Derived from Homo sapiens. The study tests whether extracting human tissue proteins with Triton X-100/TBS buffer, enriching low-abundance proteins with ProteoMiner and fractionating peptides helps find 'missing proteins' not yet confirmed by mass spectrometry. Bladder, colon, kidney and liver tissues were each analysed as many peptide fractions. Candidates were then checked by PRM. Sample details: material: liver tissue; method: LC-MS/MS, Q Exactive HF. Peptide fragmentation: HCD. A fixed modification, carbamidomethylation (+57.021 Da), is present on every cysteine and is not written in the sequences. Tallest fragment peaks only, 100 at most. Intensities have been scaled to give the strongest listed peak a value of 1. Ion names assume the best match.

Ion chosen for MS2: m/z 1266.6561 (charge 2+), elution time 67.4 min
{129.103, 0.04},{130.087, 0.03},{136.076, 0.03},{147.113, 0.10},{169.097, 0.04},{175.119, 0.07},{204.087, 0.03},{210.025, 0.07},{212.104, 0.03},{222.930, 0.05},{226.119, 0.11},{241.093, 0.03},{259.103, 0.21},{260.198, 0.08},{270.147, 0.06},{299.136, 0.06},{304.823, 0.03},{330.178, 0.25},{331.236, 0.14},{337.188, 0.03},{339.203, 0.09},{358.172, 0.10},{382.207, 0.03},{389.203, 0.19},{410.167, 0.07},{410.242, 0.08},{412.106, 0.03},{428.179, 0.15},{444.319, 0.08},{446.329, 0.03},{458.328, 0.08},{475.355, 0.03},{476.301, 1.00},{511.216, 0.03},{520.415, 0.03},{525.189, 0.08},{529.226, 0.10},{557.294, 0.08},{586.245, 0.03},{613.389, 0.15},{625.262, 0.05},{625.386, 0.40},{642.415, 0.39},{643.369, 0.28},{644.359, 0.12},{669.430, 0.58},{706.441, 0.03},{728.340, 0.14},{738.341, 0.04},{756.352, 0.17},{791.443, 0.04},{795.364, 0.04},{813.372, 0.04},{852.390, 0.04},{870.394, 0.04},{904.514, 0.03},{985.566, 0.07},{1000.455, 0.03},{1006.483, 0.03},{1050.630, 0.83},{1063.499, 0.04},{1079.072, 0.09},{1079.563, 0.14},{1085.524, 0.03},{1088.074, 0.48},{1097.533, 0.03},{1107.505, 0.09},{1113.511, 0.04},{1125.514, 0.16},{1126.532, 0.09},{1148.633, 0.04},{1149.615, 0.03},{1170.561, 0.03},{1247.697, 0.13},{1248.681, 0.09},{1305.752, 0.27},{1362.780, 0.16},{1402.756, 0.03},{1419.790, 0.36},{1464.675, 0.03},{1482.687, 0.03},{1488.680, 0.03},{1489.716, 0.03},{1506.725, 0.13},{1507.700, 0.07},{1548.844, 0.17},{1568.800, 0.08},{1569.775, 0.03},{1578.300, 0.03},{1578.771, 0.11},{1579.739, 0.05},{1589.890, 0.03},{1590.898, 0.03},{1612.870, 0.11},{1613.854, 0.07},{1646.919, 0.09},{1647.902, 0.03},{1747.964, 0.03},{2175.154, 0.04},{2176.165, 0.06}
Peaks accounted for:
129.103: y1-H2O
130.087: y1-NH3
147.113: y1
212.104: int. PGG
241.093: b4-H2O
259.103: b4
260.198: y2
299.136: int. PGGS
330.178: a5
331.236: y3
339.203: int. LPQ
358.172: b5
382.207: int. PGGGL
410.242: int. PQLA
428.179: int. PGGSE
444.319: y4
529.226: int. PGGSET
669.430: y6
1050.630: y11
1079.072: y25-H2O++
1079.563: y25-NH3++
1085.524: a14
1088.074: y25++
1113.511: b14
1305.752: y14
1362.780: y15
1402.756: y16-NH3
1419.790: y16
1464.675: b19-H2O
1482.687: b19
1579.739: b20
1589.890: y18
1590.898: y18 M+1
1646.919: y19
1747.964: y20
2175.154: y25
2176.165: y25 M+1
Best hit: SGGGVPGGSETGGLGGPGTPGGGLPQLALK
Posterior probability: 99%
Elemental formula: C108H178N32O38; Calculated mass: 2531.2980 Da; Bonds covered: 15 of 29; Protein: Peroxisomal membrane protein 11B (PEX11B, O96011); Position in protein: 160-189; Neutral mass: 2531.298 Da; Order not fixed by the main ion series: S1-G4, P6-E10, G13-L14, P17-T19, G21-L24, P25-Q26
Looks chimeric with: KGSITSVQAIYVPADDLTDPAPATT/2 at m/z 1266.15, with y4 389.203, y6 557.294, b10 985.566, b11 1148.633, b12 1247.697